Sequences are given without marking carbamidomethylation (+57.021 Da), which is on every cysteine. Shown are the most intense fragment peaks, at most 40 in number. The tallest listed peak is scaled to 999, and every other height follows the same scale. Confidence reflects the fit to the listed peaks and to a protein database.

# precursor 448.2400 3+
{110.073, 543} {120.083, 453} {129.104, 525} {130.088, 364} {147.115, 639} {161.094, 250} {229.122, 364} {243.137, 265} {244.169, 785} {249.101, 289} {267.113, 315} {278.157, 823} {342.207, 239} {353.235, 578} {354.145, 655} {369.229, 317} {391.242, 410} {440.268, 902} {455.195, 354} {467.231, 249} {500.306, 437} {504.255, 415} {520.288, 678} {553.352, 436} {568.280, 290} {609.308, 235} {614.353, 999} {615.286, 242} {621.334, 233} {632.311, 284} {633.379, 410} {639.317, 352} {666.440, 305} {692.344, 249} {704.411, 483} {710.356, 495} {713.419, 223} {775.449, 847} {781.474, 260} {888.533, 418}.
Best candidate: TSEHLAAIEIMK
P(correct): 90%
Lower-ranked matches: none
Modified residues: none | Chemical formula: C58H99N15O19S | Calculated monoisotopic mass: 1341.6962 Da | Mass error: +1.4 ppm | Explained intensity: 58% | Observed mass: 1341.698 Da | Order not fixed by the main ion series: S2-H4
Identified fragments: 775.45 -> y7, 278.16 -> y2, 520.29 -> y4, 354.15 -> SEH internal, 147.12 -> y1, 110.07 -> imm H, 129.10 -> y1-H2O, 710.36 -> b7, 704.41 -> y6, 888.53 -> y8, 391.24 -> y3, 633.38 -> y5, 130.09 -> y1-NH3, 455.20 -> b4, 639.32 -> b6, 267.11 -> EH internal, 568.28 -> b5, 249.10 -> EH-H2O internal, 243.14 -> IE internal, 161.09 -> a2, 467.23 -> SEHL internal, 692.34 -> b7-H2O, 621.33 -> y11(2+)

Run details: Source organism: Homo sapiens. Method used for fragmentation: HCD.